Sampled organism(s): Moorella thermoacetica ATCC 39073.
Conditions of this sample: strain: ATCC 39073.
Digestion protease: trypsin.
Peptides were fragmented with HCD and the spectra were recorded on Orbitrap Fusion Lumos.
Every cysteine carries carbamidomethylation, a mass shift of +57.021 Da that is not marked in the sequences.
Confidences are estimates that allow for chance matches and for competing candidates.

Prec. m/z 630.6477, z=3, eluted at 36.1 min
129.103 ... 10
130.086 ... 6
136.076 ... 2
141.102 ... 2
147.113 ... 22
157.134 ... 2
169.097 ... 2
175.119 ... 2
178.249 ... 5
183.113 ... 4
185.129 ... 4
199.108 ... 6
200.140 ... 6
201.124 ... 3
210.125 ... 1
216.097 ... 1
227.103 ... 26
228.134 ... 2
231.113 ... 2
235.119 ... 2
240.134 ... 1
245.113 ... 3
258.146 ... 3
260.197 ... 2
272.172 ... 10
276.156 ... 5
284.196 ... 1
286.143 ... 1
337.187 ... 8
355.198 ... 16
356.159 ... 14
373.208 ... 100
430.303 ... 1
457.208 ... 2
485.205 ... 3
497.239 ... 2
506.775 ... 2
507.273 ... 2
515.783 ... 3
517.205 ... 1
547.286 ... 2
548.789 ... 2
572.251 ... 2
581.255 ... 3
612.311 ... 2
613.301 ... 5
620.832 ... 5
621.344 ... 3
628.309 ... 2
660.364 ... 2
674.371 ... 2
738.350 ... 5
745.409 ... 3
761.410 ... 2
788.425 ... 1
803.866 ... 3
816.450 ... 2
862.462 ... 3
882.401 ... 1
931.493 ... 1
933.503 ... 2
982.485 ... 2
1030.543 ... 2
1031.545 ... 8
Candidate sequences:
1. IAVMGYGSQ[Deamidated]GHSQAQNLK | 0.60
2. IAVMGYGSQGHSQAQN[Deamidated]LK | 0.10
Precursor neutral mass: 1888.921 Da
Explained peaks (top candidate): y1-H2O (129.103); y1-NH3 (130.086); imm(Y) (136.076); y1 (147.113); a2 (157.134); b2 (185.129); y2 (260.197); b3 (284.196); y12 2+ (628.309); y14 2+ (738.350); y7 (788.425); y15 2+ (803.866)